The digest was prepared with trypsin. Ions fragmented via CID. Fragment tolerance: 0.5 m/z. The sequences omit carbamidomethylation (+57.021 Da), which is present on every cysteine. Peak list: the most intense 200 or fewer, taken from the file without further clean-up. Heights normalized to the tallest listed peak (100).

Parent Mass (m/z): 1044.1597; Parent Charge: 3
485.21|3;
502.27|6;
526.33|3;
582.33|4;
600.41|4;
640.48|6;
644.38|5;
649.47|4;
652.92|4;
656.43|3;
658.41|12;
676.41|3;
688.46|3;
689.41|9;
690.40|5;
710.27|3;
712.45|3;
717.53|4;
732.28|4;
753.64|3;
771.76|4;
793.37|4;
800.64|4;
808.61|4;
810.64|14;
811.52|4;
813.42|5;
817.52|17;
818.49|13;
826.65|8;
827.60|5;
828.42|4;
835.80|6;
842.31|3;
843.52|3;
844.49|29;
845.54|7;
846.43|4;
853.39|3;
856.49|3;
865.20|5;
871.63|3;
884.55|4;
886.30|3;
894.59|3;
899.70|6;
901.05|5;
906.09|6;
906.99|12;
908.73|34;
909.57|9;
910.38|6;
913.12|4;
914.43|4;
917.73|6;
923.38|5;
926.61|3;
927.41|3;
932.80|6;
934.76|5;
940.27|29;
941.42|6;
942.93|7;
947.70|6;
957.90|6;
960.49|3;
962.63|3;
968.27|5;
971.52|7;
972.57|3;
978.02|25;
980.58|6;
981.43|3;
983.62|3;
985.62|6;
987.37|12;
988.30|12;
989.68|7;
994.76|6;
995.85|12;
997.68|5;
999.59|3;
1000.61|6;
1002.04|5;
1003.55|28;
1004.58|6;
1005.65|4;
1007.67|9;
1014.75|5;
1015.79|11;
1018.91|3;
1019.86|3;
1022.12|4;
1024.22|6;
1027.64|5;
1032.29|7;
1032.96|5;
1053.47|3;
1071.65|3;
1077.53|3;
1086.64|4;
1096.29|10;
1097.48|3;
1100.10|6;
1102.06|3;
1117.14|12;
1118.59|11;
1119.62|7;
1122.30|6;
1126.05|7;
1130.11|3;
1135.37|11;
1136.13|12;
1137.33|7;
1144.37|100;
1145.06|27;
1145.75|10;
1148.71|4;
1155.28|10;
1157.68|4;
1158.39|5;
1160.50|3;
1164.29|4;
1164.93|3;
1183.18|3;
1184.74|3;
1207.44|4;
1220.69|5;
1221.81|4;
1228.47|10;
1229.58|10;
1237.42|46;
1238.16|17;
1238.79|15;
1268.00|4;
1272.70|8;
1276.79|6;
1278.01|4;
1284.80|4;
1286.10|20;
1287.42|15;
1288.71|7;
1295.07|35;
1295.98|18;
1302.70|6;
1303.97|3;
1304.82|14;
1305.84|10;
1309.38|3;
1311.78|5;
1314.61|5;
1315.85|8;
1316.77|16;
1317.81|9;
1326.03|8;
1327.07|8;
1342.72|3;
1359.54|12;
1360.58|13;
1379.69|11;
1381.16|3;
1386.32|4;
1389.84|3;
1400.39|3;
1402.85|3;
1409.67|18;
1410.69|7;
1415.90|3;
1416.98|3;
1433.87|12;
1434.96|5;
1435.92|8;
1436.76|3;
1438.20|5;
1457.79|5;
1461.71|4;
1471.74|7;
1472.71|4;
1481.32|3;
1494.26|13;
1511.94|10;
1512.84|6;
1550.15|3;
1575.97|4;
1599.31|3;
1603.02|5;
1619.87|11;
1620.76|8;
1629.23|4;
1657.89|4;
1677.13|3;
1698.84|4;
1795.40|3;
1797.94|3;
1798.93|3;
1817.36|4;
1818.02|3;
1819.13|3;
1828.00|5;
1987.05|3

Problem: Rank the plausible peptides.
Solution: SLLTKDWPSEGTPVWEWDADKGEENIK
Reliability: 99%
Other candidates: none in contention

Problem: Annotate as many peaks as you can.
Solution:
mz,ion
1144.37,y20²⁺
1237.42,y21²⁺
1295.07,y22²⁺
908.73,y15²⁺
844.49,b7
1003.55,y9
817.52,y7
810.64,y13²⁺
658.41,b6
987.37,y17²⁺
995.85,b26³⁺
1619.87,y13
1118.59,y10
1511.94,b14
689.41,y6
1620.76,y13 13C
845.54,b7 13C
1119.62,y10 13C
1004.58,y9 13C
1512.84,b14 13C

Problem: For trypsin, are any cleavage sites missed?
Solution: Missed sites: 2, after K5 and K21.

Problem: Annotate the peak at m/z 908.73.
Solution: Ion y15²⁺ is the peak at m/z 908.73: the last 15 residues (PVWEWDADKGEENIK), charge 2+.

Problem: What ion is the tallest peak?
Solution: That's y20²⁺ at m/z 1144.37, in other words the last 20 residues (PSEGTPVWEWDADKGEENIK), charge 2+.

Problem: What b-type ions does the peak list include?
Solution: b6, b7, b14 and b26.